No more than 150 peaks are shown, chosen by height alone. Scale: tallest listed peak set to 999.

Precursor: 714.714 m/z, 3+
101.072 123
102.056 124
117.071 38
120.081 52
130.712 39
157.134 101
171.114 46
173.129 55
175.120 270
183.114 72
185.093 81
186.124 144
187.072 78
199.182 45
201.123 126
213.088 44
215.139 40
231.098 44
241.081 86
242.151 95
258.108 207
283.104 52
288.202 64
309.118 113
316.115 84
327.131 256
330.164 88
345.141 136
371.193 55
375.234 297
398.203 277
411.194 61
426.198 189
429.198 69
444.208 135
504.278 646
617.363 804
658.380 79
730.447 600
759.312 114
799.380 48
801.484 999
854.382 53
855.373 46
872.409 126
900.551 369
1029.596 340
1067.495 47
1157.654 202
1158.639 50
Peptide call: ETNVGEELLQEVAILESLR (very high, 99%)
Formula: C92H156N24O34 | Bonds covered: 14 of 18 | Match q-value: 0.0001 | Protein match: Fructose-1,6-bisphosphatase class 3 (fbp, Q45597) | Taxon: Bacillus subtilis | Measured neutral mass: 2141.120 Da
Ions assigned: 101.072 (imm Q), 102.056 (a1), 171.114 (VA internal), 173.129 (SL-28 internal), 175.120 (y1), 183.114 (SL-18 internal), 187.072 (GE internal), 201.123 (SL internal), 213.088 (b2-18), 231.098 (b2), 242.151 (LQ internal), 258.108 (QE internal), 288.202 (y2), 316.115 (GEE internal), 327.131 (b3-18), 330.164 (LES internal), 345.141 (b3), 371.193 (LQE internal), 375.234 (y3), 426.198 (b4-18), 429.198 (GEEL internal), 444.208 (b4), 504.278 (y4), 617.363 (y5), 730.447 (y6), 759.312 (b7), 801.484 (y7), 854.382 (b8-18), 855.373 (b8-17), 900.551 (y8), 1029.596 (y9), 1157.654 (y10)

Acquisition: Biological source: Bacillus subtilis subsp. subtilis str. 168. The sample: strain: 168. enzyme=trypsin. Data acquired on Q Exactive.